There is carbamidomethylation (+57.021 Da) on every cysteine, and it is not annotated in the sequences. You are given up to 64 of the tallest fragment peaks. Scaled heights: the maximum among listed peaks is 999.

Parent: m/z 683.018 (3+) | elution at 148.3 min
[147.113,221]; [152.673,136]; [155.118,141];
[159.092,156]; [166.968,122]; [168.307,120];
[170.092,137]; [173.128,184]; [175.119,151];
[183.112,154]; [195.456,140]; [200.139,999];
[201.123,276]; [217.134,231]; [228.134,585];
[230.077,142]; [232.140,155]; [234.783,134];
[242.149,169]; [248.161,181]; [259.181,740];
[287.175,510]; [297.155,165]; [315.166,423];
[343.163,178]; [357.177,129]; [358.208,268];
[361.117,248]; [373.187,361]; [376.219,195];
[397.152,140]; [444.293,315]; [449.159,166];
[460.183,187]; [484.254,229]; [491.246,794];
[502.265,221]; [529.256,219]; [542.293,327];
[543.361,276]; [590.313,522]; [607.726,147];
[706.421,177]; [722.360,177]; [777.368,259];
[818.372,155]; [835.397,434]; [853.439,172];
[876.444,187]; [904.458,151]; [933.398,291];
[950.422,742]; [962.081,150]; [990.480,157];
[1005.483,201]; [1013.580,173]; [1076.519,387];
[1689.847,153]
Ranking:
1. NLSLNIESLIDNMVDQTK | near certain, 99%
Modifications: none
Chemical formula: C86H147N23O32S
Calculated monoisotopic mass: 2046.0303 Da
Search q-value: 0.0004
Measured neutral mass: 2046.032 Da
Interpreted peaks: y1+ 147.113 | internal-LS-CO 173.128 | internal-LS-H2O 183.112 | a2+ 200.139 | internal-LS 201.123 | b2+ 228.134 | internal-DN 230.077 | y2+ 248.161 | b3-H2O+ 297.155 | b3+ 315.166 | internal-IDN 343.163 | internal-NIE 357.177 | y3-H2O+ 358.208 | internal-DNM 361.117 | y3+ 376.219 | internal-DNMV 460.183 | y4+ 491.246 | b5+ 542.293 | y5+ 590.313 | y7-NH3+ 818.372 | y7+ 835.397 | b8-H2O+ 853.439 | y8-NH3+ 933.398 | y8+ 950.422

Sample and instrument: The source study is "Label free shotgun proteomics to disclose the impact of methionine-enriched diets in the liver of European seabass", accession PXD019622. Sample origin: Dicentrarchus labrax. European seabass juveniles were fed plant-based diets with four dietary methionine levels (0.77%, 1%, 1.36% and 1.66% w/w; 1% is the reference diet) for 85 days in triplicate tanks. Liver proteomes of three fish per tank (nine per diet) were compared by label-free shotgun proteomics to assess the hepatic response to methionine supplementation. The digesting enzyme was trypsin. The instrument was Q Exactive.